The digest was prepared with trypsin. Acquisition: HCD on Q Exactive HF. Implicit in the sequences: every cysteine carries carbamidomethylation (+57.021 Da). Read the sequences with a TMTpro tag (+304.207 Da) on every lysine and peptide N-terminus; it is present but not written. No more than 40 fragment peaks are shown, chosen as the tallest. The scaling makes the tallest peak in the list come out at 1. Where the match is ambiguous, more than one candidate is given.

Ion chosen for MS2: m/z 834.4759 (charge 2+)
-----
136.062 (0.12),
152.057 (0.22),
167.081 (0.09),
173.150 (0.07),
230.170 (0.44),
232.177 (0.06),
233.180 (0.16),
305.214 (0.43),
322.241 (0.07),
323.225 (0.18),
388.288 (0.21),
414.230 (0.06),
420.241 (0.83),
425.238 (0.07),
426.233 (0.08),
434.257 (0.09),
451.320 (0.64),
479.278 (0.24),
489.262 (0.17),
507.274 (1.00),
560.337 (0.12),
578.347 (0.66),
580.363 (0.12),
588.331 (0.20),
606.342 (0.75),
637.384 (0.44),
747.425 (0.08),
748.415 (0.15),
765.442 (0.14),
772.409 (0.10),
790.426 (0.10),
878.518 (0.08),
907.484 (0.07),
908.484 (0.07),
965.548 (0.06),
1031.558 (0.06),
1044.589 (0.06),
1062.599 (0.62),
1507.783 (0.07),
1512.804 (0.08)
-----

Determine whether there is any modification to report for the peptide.
Modifications to report: none.

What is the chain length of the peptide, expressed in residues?
Length: 10 residues.

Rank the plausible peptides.
- DSVPSLQGEK, probability 0.99

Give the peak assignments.
305.214	cleaved tag
420.241	b(1)
426.233	internal PSLQ
451.320	y(1)
479.278	a(2)
489.262	b(2)-H2O
507.274	b(2)
578.347	a(3)
580.363	y(2)
588.331	b(3)-H2O
606.342	b(3)
637.384	y(3)
747.425	y(4)-H2O
748.415	y(4)-NH3
765.442	y(4)
772.409	b(5)-H2O
790.426	b(5)
878.518	y(5)

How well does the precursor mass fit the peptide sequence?
The calculated m/z is 834.4766, so the error is -0.9 ppm.

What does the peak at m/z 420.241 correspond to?
At m/z 420.241 the ion is b(1), which denotes the first residue (D), charge 1+.